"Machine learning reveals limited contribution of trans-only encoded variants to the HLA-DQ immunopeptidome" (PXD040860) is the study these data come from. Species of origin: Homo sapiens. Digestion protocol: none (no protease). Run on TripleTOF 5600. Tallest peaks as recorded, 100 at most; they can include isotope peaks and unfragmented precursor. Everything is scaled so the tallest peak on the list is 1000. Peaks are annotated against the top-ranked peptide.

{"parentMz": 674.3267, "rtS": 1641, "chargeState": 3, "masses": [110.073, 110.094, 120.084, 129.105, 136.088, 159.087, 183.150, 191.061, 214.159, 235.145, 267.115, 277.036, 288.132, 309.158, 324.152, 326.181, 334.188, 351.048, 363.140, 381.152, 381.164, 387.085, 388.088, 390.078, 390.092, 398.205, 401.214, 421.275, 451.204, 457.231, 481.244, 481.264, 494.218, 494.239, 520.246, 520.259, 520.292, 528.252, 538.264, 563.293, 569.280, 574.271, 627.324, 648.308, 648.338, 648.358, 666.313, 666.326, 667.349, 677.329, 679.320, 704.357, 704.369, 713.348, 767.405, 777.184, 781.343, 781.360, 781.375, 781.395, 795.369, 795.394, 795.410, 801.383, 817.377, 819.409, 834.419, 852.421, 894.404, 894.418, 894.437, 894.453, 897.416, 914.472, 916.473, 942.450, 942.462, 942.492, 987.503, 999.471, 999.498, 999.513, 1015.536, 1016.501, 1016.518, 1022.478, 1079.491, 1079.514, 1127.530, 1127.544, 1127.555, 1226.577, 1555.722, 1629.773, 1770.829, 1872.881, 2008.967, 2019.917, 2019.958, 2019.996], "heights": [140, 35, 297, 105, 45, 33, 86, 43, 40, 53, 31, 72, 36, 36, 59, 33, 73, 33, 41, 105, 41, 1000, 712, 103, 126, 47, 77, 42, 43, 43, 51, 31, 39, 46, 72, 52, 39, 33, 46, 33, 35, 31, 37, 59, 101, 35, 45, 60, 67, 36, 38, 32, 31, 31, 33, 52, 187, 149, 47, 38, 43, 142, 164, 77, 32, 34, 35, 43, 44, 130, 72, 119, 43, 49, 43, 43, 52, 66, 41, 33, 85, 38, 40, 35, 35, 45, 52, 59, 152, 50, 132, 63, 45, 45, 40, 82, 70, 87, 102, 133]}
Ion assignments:
- y2, 191.06
- y4, 401.21
- y5, 538.26
- y6, 666.33
- y7, 781.34
- y8, 894.44
- y9, 1022.48
- y10, 1079.51
- y11, 1226.58
- b4, 481.26
- b5, 667.35
- b6, 795.39
- b6^2, 398.21
- b7, 942.46
- b8, 999.47
- b9, 1127.54
- y5-18, 520.25
- y6-18, 648.31
- b3-18, 326.18
- a1, 120.08
- a6, 767.41
- a7, 914.47
- internal-PVH, 334.19
- internal-DQH, 381.15
- internal-LDQH, 494.24
- imm H, 110.07
Peptide call: FPVHWQFGQLDQHPIDG
ID confidence: firm, 99%
Modifications: none; Elemental formula: C95H129N25O25; Calculated monoisotopic mass: 2019.9591 Da; Precursor error: -0.4 ppm; Matched intensity: 25%; Bond coverage: 11 of 16; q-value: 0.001; Protein: SPARC (SPARC, P09486); Residues the ladder does not order: F1-H4, P14-I15, D16-G17